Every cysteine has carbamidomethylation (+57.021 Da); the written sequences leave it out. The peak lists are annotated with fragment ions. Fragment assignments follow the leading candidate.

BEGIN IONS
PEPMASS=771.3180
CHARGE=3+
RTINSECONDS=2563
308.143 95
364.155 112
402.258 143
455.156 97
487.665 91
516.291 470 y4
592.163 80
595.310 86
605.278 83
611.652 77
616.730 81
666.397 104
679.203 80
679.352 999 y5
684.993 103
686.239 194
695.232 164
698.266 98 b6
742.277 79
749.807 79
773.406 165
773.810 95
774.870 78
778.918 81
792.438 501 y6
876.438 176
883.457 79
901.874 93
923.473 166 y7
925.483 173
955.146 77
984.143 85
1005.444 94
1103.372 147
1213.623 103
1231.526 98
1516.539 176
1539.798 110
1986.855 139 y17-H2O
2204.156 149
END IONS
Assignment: FCFGGEDCEGETMIYNINR
Assignment confidence: 0.90
Mods: only the fixed ones
Formula: C97H142N26O34S3
Calculated monoisotopic mass: 2310.9344 Da
Bonds covered: 5 of 18
Protein: Hypothetical lipoprotein (Fjoh_1435, A5FK08)
Observed mass: 2310.932 Da
Residues whose order the peaks leave open: F1-E6, D7-T12, N16-R19

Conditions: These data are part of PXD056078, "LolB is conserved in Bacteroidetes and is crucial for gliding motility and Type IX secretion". This one is from Flavobacterium johnsoniae. The proteins were cleaved with trypsin. What were the spectra measured on? timsTOF Pro.